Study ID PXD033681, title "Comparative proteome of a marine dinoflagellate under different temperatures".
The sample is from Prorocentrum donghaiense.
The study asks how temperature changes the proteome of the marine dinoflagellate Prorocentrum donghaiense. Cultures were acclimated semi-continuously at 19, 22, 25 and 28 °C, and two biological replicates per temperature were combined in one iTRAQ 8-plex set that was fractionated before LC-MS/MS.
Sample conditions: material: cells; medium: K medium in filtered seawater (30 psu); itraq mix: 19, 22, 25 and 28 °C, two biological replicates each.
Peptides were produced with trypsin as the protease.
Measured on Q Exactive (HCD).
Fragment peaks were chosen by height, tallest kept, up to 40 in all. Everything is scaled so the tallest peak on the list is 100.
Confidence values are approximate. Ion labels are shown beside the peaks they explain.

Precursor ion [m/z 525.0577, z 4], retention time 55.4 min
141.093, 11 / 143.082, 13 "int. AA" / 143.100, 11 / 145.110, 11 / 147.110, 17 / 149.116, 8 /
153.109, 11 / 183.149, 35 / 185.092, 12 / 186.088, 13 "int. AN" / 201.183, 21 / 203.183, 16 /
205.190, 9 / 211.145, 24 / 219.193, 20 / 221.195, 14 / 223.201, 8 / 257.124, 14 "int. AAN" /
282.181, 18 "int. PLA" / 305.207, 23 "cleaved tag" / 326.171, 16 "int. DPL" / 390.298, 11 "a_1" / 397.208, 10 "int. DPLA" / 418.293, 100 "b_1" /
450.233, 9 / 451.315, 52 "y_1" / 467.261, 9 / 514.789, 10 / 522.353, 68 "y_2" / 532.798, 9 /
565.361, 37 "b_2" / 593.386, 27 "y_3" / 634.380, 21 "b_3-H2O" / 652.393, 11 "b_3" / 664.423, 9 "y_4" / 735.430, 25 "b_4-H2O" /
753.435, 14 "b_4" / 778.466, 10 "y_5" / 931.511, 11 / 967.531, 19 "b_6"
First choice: [iTRAQ8plex]-LFSTVDPLAANAAAK[iTRAQ8plex] (very high, 99%)
Modifications: an iTRAQ 8-plex tag on the N-terminus and an iTRAQ 8-plex tag on K15
Chemical formula: C81[13C]14H157N23[15N]2O27
Calculated mass: 2096.2091 Da
Matched intensity: 65%
From protein: Peridinin-chlorophyll a-binding protein (PCP, A0A2U8YM09)
Location: 338-352
Observed mass: 2096.202 Da
Order taken from the database: V5-D6, P7-A10